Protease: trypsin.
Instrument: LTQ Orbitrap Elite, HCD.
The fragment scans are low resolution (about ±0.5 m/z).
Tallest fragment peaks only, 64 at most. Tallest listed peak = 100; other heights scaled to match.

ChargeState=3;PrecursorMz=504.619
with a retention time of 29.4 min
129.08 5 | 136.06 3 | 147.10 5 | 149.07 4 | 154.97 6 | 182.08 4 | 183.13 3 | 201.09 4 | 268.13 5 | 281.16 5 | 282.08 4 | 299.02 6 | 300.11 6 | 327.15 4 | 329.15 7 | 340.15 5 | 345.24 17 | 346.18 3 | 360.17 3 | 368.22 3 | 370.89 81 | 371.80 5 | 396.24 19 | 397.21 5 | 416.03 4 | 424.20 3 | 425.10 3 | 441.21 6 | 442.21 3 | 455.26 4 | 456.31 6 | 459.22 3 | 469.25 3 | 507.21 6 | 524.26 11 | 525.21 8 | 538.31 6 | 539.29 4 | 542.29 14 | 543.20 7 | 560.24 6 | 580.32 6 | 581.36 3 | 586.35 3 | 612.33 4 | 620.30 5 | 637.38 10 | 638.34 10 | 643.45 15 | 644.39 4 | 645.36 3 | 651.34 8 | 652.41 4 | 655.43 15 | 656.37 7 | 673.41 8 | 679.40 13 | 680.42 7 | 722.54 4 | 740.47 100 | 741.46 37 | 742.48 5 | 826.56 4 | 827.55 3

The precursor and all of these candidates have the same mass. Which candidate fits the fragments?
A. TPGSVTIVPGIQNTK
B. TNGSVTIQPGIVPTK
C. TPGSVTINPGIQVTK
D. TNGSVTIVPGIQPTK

D, peptide TNGSVTIVPGIQPTK. Match counts for b and y ions: 5 for A, 7 for B, 7 for C and 11 for D.

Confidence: 99%
Labelled peaks: 740.47 is y7, 370.89 is y7²⁺, 741.46 is y7 iso1, 345.24 is y3, 655.43 is b7-H2O, 643.45 is y6, 542.29 is b6-H2O, 673.41 is b7, 441.21 is b5-H2O, 560.24 is b6, 456.31 is y4-NH3, 147.10 is y1, 644.39 is y6 iso1, 586.35 is y5, 360.17 is b4, 459.22 is b5